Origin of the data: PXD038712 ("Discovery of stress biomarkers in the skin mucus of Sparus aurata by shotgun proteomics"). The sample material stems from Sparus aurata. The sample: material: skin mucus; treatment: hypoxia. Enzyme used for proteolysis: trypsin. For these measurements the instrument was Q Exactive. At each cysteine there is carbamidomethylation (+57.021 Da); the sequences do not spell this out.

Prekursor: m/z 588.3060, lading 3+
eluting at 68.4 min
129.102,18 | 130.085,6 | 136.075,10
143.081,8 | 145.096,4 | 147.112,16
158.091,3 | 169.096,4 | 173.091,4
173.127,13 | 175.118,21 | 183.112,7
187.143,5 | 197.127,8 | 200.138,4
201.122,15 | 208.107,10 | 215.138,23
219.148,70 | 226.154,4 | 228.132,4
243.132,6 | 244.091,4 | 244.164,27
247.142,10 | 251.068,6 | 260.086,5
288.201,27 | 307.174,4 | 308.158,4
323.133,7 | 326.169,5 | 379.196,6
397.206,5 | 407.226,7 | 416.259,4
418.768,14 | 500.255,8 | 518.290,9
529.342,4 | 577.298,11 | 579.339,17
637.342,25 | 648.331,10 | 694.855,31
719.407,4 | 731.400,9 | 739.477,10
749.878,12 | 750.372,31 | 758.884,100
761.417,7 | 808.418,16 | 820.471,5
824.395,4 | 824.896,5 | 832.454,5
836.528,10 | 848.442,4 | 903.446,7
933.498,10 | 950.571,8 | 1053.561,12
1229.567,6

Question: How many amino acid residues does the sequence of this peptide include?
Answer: A total of 15 residues.

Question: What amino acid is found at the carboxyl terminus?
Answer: R, arginine.

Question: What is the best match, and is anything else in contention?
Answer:
- FVQDTLRGDNVTEIR - confident

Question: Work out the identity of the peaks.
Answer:
- y1-NH3, 158.09
- internal-VT-CO, 173.13
- y1, 175.12
- internal-VT-H2O, 183.11
- internal-TL-CO, 187.14
- internal-TL-H2O, 197.13
- internal-VQ-CO, 200.14
- internal-VT, 201.12
- internal-TL, 215.14
- a2, 219.15
- internal-VQ, 228.13
- internal-EI, 243.13
- internal-QD, 244.09
- b2, 247.14
- y2, 288.20
- y4, 518.29
- y11²⁺, 637.34
- y12²⁺, 694.86
- y6, 731.40
- y13-H2O²⁺, 749.88
- y13-NH3²⁺, 750.37
- y13²⁺, 758.88
- y14²⁺, 808.42
- y8, 903.45

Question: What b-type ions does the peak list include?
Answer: b2.

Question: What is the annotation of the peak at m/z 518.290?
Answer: What appears at m/z 518.290 is y4, namely the last 4 residues (TEIR), charge 1+.

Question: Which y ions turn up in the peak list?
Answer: y1, y2, y4, y6, y8, y11, y12, y13 and y14.

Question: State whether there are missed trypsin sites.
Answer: 1 left uncut: after R7.